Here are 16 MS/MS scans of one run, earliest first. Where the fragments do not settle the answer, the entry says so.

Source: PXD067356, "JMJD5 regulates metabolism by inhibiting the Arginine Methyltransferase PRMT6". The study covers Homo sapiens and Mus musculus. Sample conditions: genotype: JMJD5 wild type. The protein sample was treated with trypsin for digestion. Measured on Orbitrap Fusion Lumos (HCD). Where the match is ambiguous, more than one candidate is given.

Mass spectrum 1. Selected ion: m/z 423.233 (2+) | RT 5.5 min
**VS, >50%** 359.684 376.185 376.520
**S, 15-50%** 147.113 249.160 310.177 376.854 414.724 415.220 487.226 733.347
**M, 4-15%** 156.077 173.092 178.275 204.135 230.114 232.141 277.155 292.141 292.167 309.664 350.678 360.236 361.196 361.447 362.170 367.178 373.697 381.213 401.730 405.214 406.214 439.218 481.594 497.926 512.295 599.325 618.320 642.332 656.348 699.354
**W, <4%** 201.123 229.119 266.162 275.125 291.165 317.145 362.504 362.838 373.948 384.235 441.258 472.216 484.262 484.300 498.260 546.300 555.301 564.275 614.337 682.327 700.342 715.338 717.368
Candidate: none found
Neutral mass: 844.451 Da

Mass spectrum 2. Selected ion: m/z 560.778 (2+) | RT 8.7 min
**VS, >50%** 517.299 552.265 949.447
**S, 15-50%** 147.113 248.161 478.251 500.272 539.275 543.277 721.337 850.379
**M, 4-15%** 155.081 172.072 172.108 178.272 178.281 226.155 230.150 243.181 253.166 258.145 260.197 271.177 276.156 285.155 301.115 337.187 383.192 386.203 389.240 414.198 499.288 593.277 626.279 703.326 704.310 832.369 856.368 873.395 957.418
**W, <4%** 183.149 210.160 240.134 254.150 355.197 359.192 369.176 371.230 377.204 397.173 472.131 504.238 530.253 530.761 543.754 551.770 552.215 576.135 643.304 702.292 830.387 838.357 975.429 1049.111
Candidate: (carb)-KVEQDTETK - 90%
Matched intensity: 55%
Cleavages seen: 8 of 8
Neutral mass: 1119.541 Da
Annotation:
mz,ion
147.113,y1
248.161,y2
377.204,y3
478.251,y4
593.277,y5
721.337,y6
850.379,y7
949.447,y8
172.108,b1
271.177,b2
643.304,b5
873.395,b7
230.150,y2-H2O
359.192,y3-H2O
703.326,y6-H2O
704.310,y6-NH3
832.369,y7-H2O
253.166,b2-H2O
254.150,b2-NH3
383.192,b3-NH3
626.279,b5-NH3
856.368,b7-NH3
957.418,b8-NH3
243.181,a2
551.770,precursor-H2O 2+
552.265,precursor-NH3 2+

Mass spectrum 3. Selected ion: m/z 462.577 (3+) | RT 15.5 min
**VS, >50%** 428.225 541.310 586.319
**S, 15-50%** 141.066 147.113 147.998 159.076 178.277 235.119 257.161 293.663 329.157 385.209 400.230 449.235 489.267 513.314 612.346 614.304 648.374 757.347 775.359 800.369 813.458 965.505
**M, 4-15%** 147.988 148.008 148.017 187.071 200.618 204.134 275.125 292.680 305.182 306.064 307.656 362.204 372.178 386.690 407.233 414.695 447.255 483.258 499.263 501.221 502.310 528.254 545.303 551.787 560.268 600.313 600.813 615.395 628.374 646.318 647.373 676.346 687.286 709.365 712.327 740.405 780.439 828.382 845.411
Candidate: GRDVIAQS(-h2o)QSGTGK - 90%
Matched intensity: 39%
Cleavages seen: 10 of 13
Neutral mass: 1384.709 Da
Annotation:
mz,ion
147.113,y1
204.134,y2
305.182,y3
362.204,y4
449.235,y5
646.318,y7
845.411,y9
329.157,b3
428.225,b4
541.310,b5
612.346,b6
740.405,b7
560.268,y6-NH3
757.347,y8-NH3
828.382,y9-NH3
414.695,y9-NH3 2+
400.230,a4
513.314,a5

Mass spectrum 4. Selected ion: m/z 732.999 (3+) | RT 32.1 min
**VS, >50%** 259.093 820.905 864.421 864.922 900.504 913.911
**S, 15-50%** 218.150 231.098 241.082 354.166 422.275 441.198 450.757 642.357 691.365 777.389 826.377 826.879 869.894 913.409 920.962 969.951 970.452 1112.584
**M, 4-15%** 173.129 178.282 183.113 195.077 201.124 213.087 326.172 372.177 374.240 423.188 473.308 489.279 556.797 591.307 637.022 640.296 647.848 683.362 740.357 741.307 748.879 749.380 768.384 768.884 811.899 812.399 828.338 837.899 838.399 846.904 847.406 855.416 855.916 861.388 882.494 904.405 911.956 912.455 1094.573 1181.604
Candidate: EELSSGDSLS(ph)PDPWKRDAK - 99%
Matched intensity: 80%
Cleavages seen: 10 of 18
Neutral mass: 2195.975 Da
Annotation:
mz,ion
218.150,y2
489.279,y4
900.504,y7
450.757,y7 2+
1112.584,y9
556.797,y9 2+
640.296,y10 2+
740.357,y12 2+
826.377,y14 2+
869.894,y15 2+
913.409,y16 2+
969.951,y17 2+
259.093,b2
372.177,b3
201.124,y2-NH3
882.494,y7-H2O
1094.573,y9-H2O
1181.604,y10-H3PO4
591.307,y10-H3PO4 2+
647.848,y11-H3PO4 2+
691.365,y12-H3PO4 2+
748.879,y13-H3PO4 2+
777.389,y14-H3PO4 2+
820.905,y15-H3PO4 2+
861.388,y15-NH3 2+
864.421,y16-H3PO4 2+
904.405,y16-H2O 2+
920.962,y17-H3PO4 2+
241.082,b2-H2O
354.166,b3-H2O
441.198,b4-H2O
231.098,a2
213.087,int. PD
683.362,int. PWKRD
749.380,y13-H3PO4 2+ isotope
826.879,y14 2+ isotope
864.922,y16-H3PO4 2+ isotope
913.911,y16 2+ isotope
970.452,y17 2+ isotope

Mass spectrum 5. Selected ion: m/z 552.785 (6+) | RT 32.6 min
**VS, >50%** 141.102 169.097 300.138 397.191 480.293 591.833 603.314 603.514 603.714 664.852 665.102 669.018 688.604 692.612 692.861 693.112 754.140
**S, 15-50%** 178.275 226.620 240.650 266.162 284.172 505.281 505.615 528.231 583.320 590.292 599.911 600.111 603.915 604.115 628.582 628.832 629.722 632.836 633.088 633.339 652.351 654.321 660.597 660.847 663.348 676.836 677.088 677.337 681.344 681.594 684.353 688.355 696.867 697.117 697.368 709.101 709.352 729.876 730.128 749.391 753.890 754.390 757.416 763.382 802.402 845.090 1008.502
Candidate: PAMPMQQARPAQPQEHPFASSRFLQPVHK - 90%
Matched intensity: 30%
Cleavages seen: 9 of 28
Neutral mass: 3310.666 Da
Annotation:
mz,ion
284.172,y2
480.293,y4
240.650,y4 2+
757.416,y13 2+
505.281,y13 3+
669.018,y17 3+
169.097,b2
300.138,b3
397.191,b4
528.231,b5
590.292,b11 2+
654.321,b12 2+
266.162,y2-H2O
141.102,a2
505.615,y13 3+ isotope

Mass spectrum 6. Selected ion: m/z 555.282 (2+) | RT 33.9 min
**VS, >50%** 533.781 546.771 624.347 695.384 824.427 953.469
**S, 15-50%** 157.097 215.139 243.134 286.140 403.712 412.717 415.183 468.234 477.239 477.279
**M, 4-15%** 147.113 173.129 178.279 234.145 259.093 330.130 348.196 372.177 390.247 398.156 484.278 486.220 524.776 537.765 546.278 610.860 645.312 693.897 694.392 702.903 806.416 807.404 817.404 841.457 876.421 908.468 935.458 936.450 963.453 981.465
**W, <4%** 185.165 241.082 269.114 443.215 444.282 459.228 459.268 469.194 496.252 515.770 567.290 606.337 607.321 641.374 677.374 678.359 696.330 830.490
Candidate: (carb)-LEEAFSRSK - 75%
Neutral mass: 1108.549 Da
Annotation:
mz,ion
147.113,y1
234.145,y2
390.247,y3
477.279,y4
624.347,y5
695.384,y6
348.196,y6 2+
824.427,y7
412.717,y7 2+
953.469,y8
477.239,y8 2+
157.097,b1
286.140,b2
415.183,b3
486.220,b4
876.421,b7
963.453,b8
459.268,y4-H2O
606.337,y5-H2O
607.321,y5-NH3
677.374,y6-H2O
678.359,y6-NH3
806.416,y7-H2O
807.404,y7-NH3
403.712,y7-H2O 2+
935.458,y8-H2O
936.450,y8-NH3
468.234,y8-H2O 2+
546.278,precursor-H2O 2+
546.771,precursor-NH3 2+
241.082,int. EE-H2O
259.093,int. EE
330.130,int. EEA

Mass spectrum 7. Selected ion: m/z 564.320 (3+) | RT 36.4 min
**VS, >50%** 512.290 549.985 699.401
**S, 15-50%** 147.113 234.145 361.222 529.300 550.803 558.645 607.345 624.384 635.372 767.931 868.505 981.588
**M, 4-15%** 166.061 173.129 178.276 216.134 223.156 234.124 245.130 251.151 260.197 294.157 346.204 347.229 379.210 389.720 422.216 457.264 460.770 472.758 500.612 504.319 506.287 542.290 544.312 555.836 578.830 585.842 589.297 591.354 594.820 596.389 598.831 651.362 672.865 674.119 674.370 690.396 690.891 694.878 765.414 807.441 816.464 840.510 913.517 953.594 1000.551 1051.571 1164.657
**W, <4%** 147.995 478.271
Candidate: (carb)-IHQIRSPPQLMLSK - 80%
Neutral mass: 1689.938 Da
Annotation:
mz,ion
147.113,y1
234.145,y2
347.229,y3
478.271,y4
591.354,y5
816.464,y7
913.517,y8
457.264,y8 2+
1000.551,y9
578.830,y10 2+
635.372,y11 2+
699.401,y12 2+
767.931,y13 2+
512.290,y13 3+
294.157,b2
422.216,b3
346.204,b5 2+
389.720,b6 2+
550.803,b9 2+
607.345,b10 2+
672.865,b11 2+
216.134,y2-H2O
690.396,y12-H2O 2+
690.891,y12-NH3 2+
674.370,b5-NH3
542.290,b9-NH3 2+
598.831,b10-NH3 2+
558.645,precursor-NH3 3+
245.130,int. LM
379.210,int. HQI

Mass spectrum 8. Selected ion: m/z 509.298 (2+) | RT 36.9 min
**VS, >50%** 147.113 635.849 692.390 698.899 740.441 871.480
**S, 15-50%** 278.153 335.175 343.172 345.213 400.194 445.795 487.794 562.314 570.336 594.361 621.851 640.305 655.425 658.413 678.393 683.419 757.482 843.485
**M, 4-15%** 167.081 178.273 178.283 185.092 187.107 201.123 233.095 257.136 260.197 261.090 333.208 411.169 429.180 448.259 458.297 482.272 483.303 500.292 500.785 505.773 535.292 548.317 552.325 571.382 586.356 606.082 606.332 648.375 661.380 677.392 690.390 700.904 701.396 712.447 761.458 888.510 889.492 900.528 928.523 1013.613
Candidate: (carb)-GRLLSLGMK - 60%
Neutral mass: 1016.581 Da
Annotation:
mz,ion
147.113,y1
278.153,y2
335.175,y3
448.259,y4
535.292,y5
648.375,y6
761.458,y7
257.136,b2
483.303,b4
570.336,b5
683.419,b6
740.441,b7
871.480,b8
900.528,y8-NH3
552.325,b5-H2O
333.208,b6-H2O 2+
655.425,a6
712.447,a7
843.485,a8
500.292,precursor-H2O 2+
500.785,precursor-NH3 2+

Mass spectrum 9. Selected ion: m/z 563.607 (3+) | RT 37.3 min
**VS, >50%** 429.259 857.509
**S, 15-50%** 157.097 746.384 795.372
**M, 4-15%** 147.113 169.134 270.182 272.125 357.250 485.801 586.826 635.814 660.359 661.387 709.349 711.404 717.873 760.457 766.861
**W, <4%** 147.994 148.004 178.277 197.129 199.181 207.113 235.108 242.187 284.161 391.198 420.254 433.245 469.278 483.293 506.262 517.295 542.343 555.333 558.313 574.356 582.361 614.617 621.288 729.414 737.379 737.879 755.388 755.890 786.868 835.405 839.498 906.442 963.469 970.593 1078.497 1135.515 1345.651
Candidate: VGDFGLAREYGS(ph)PLK - 95%
Matched intensity: 31%
Cleavages seen: 6 of 14
Neutral mass: 1687.799 Da
Annotation:
mz,ion
147.113,y1
357.250,y3
635.814,y11 2+
709.349,y12 2+
766.861,y13 2+
795.372,y14 2+
157.097,b2
272.125,b3
242.187,y2-H2O
483.293,y5-H3PO4
558.313,y10-H3PO4 2+
586.826,y11-H3PO4 2+
660.359,y12-H3PO4 2+
717.873,y13-H3PO4 2+
746.384,y14-H3PO4 2+

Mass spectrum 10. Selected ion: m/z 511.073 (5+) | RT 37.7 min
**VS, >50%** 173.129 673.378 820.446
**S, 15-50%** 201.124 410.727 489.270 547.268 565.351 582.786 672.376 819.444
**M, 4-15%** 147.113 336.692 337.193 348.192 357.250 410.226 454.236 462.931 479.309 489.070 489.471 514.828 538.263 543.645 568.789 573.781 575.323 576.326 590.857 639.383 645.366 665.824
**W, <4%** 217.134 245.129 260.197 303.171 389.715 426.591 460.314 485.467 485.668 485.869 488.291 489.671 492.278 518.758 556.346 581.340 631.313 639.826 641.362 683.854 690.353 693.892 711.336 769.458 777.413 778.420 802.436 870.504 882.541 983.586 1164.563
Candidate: EIRLEHEEGAPC(cam)TAIREVSLLK selected as M+1 - 99%
Matched intensity: 24%
Cleavages seen: 13 of 21
Neutral mass: 2550.329 Da (M+1 peak)
Annotation:
mz,ion
147.113,y1
260.197,y2
460.314,y4
479.309,y8 2+
514.828,y9 2+
565.351,y10 2+
645.366,y11 2+
693.892,y12 2+
462.931,y12 3+
641.362,b5
778.420,b6
389.715,b6 2+
454.236,b7 2+
518.758,b8 2+
547.268,b9 2+
1164.563,b10
582.786,b10 2+
631.313,b11 2+
556.346,y10-H2O 2+
538.263,b9-H2O 2+
573.781,b10-H2O 2+

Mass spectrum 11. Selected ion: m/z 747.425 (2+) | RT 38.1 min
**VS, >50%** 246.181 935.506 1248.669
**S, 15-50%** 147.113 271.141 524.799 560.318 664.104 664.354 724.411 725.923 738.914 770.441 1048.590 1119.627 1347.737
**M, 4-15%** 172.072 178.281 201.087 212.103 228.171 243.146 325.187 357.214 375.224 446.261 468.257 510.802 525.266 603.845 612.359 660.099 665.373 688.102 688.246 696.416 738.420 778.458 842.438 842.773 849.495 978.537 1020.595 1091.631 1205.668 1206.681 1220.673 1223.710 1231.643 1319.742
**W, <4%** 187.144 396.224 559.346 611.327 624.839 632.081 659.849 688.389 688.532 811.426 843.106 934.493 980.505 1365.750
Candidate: (carb)-GAVPRSIPNLAEVK - 85%
Matched intensity: 78%
Cleavages seen: 9 of 13
Neutral mass: 1492.835 Da
Annotation:
mz,ion
147.113,y1
246.181,y2
375.224,y3
446.261,y4
559.346,y5
770.441,y7
1223.710,y11
612.359,y11 2+
172.072,b2
271.141,b3
611.327,b6
724.411,b7
935.506,b9
468.257,b9 2+
1048.590,b10
524.799,b10 2+
1119.627,b11
560.318,b11 2+
1248.669,b12
624.839,b12 2+
1347.737,b13
228.171,y2-H2O
357.214,y3-H2O
1206.681,y11-NH3
603.845,y11-NH3 2+
1231.643,b12-NH3
665.373,b13-H2O 2+
243.146,a3
696.416,a7
1020.595,a10
1091.631,a11
1220.673,a12
1319.742,a13
738.420,precursor-H2O 2+
738.914,precursor-NH3 2+
201.087,int. AE
212.103,int. PN
325.187,int. IPN
396.224,int. PNLA
525.266,int. PNLAE

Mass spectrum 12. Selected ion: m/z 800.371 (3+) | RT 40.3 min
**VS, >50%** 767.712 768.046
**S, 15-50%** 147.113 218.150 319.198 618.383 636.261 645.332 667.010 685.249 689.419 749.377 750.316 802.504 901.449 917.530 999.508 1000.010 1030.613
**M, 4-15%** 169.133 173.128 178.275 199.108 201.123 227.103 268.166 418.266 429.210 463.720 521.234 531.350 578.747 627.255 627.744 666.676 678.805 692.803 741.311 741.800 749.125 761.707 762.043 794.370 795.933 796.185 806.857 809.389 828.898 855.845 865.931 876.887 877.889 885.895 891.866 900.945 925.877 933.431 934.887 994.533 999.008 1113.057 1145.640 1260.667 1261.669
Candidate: SSGREKPDS(ph)DDDLDIASLVTAK - 98%
Matched intensity: 67%
Cleavages seen: 14 of 21
Neutral mass: 2398.091 Da
Annotation:
mz,ion
147.113,y1
218.150,y2
319.198,y3
418.266,y4
531.350,y5
618.383,y6
689.419,y7
802.504,y8
917.530,y9
1030.613,y10
1145.640,y11
1260.667,y12
877.889,y16 2+
645.332,b6
429.210,b8 2+
685.249,b12 2+
855.845,b15 2+
934.887,b17 2+
201.123,y2-NH3
828.898,y16-H3PO4 2+
933.431,y17-NH3 2+
463.720,b9-H3PO4 2+
521.234,b10-H3PO4 2+
578.747,b11-H3PO4 2+
636.261,b12-H3PO4 2+
692.803,b13-H3PO4 2+
750.316,b14-H3PO4 2+
806.857,b15-H3PO4 2+
885.895,b17-H3PO4 2+
925.877,b17-H2O 2+
767.712,precursor-H3PO4 3+
794.370,precursor-H2O 3+
768.046,precursor-H3PO4 3+ isotope
1261.669,y12 isotope

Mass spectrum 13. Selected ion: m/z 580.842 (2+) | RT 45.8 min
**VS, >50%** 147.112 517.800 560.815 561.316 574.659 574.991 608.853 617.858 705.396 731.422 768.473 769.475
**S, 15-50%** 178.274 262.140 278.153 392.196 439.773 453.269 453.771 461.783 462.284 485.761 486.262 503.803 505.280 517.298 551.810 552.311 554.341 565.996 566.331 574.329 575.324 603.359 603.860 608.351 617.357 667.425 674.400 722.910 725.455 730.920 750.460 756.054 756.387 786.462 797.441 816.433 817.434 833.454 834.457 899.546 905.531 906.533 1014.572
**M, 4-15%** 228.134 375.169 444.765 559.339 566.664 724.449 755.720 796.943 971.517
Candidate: unknown
Neutral mass: 1159.669 Da

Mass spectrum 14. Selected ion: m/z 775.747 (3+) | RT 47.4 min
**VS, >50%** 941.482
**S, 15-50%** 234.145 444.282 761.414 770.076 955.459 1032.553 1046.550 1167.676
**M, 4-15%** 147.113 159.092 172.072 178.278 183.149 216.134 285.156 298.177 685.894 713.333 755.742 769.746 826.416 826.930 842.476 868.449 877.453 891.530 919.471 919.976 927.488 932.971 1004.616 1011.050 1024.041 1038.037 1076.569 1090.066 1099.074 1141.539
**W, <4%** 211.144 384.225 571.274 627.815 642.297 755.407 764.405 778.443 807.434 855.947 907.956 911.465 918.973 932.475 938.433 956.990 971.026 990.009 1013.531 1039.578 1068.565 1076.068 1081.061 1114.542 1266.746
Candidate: (carb)-QGRQEALEWLIRETQPISK - 75%
Neutral mass: 2324.219 Da
Annotation:
mz,ion
147.113,y1
234.145,y2
444.282,y4
685.894,y11 2+
842.476,y14 2+
971.026,y16 2+
172.072,b1
642.297,b5
713.333,b6
826.416,b7
955.459,b8
1141.539,b9
571.274,b9 2+
627.815,b10 2+
826.930,b13 2+
877.453,b14 2+
941.482,b15 2+
990.009,b16 2+
1046.550,b17 2+
1090.066,b18 2+
216.134,y2-H2O
1167.676,y10-NH3
938.433,b8-NH3
868.449,b14-H2O 2+
932.475,b15-H2O 2+
932.971,b15-NH3 2+
1038.037,b17-NH3 2+
1081.061,b18-H2O 2+
769.746,precursor-H2O 3+
770.076,precursor-NH3 3+
183.149,int. PI-CO
211.144,int. PI
298.177,int. PIS
159.092,imm W

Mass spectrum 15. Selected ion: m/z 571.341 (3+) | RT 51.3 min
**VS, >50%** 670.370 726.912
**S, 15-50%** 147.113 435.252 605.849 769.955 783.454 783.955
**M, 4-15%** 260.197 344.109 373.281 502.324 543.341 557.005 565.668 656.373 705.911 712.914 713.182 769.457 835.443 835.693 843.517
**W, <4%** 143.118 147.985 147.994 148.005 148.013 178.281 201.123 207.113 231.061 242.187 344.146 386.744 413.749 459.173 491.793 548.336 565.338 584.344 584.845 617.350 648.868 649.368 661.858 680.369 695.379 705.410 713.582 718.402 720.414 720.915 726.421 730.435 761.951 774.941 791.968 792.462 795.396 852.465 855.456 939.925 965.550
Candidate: (carb)-IVRVRSDLLDELIK - 50%
Neutral mass: 1711.001 Da
Annotation:
mz,ion
147.113,y1
260.197,y2
373.281,y3
502.324,y4
617.350,y5
730.435,y6
843.517,y7
435.252,b7 2+
491.793,b8 2+
548.336,b9 2+
605.849,b10 2+
670.370,b11 2+
726.912,b12 2+
783.454,b13 2+
242.187,y2-H2O
413.749,y7-NH3 2+
720.414,y12-NH3 2+
769.457,y13-H2O 2+
769.955,y13-NH3 2+
852.465,b7-NH3
965.550,b8-NH3
661.858,b11-NH3 2+
718.402,b12-NH3 2+
774.941,b13-NH3 2+
565.338,precursor-H2O 3+
565.668,precursor-NH3 3+
720.915,y12-NH3 2+ isotope
783.955,b13 2+ isotope

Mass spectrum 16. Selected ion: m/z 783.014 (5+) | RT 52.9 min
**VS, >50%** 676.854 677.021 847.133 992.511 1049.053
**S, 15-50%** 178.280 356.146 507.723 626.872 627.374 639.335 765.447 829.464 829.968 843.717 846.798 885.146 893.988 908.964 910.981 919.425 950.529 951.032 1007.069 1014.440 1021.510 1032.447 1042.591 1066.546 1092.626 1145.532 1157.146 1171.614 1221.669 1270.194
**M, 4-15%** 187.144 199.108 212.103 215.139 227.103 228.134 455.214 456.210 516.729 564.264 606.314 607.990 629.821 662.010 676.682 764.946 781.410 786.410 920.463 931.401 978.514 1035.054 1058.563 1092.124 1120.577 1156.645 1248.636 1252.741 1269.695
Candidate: SDIKDENETILNPEEVALLEEYIPTRHTSVTLLK selected as M+1 - 90%
Matched intensity: 54%
Cleavages seen: 14 of 33
Neutral mass: 3910.034 Da (M+1 peak)
Annotation:
mz,ion
187.144,y3 2+
1252.741,y11
626.872,y11 2+
764.946,y13 2+
829.464,y14 2+
893.988,y15 2+
950.529,y16 2+
1007.069,y17 2+
1042.591,y18 2+
1092.124,y19 2+
1156.645,y20 2+
1269.695,y22 2+
846.798,y22 3+
931.401,b8
1032.447,b9
516.729,b9 2+
1145.532,b10
1014.440,b9-H2O
507.723,b9-H2O 2+
564.264,b10-H2O 2+
356.146,int. PEE
455.214,int. PEEV
639.335,int. PEEVAL
627.374,y11 2+ isotope
765.447,y13 2+ isotope
829.968,y14 2+ isotope
847.133,y22 3+ isotope
951.032,y16 2+ isotope
1092.626,y19 2+ isotope
1157.146,y20 2+ isotope
1270.194,y22 2+ isotope